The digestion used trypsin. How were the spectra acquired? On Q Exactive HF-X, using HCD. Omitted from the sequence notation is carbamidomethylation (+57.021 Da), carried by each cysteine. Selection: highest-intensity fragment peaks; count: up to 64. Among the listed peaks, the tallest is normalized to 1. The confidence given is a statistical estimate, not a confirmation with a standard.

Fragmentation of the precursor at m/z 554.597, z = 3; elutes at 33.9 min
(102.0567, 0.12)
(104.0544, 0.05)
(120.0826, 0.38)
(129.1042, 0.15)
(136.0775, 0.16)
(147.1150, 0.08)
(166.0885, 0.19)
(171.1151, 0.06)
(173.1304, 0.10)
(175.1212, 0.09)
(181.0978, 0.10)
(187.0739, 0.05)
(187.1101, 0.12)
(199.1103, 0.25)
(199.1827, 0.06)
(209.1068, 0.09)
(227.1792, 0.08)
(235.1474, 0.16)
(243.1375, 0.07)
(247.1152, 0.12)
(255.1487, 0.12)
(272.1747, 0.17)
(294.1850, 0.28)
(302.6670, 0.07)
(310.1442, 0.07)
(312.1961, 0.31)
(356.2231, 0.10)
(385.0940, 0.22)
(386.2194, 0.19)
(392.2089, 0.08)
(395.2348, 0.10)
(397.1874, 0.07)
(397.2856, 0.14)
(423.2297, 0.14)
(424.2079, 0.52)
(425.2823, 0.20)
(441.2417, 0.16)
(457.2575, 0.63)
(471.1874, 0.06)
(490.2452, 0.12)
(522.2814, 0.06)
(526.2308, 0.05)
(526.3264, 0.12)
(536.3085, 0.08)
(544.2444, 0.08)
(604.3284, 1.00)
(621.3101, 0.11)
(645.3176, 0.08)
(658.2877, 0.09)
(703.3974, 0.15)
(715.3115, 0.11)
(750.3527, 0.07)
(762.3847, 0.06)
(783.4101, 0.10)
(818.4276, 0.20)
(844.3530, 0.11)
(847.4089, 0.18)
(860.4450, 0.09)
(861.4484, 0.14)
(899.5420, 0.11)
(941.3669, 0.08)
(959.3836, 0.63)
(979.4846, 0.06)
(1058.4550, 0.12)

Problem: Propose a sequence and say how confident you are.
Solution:
1. EREENGEDVFANPR [99%]

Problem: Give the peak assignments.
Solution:
604.3284: y5
959.3836: b8
457.2575: y4
120.0826: imm(F)
818.4276: y7
386.2194: y3
272.1747: y2
703.3974: y6
255.1487: y2-17
102.0567: a1
1058.4550: b9
844.3530: b7
715.3115: b6
175.1212: y1
658.2877: b5
941.3669: b8-18
544.2444: b4
397.1874: b3-18
302.6670: y5^2+
471.1874: b8-18^2+
187.0739: internal GE
526.2308: b4-18

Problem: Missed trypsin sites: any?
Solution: Cleavage did not occur after R2; the total is 1.

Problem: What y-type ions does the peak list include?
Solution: y1, y2, y3, y4, y5, y6 and y7.

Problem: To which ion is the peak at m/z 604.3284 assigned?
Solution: That peak, m/z 604.3284, is y5: the last 5 residues (FANPR), charge 1+.

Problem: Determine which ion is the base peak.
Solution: m/z 604.3284 is y5: the last 5 residues (FANPR), charge 1+.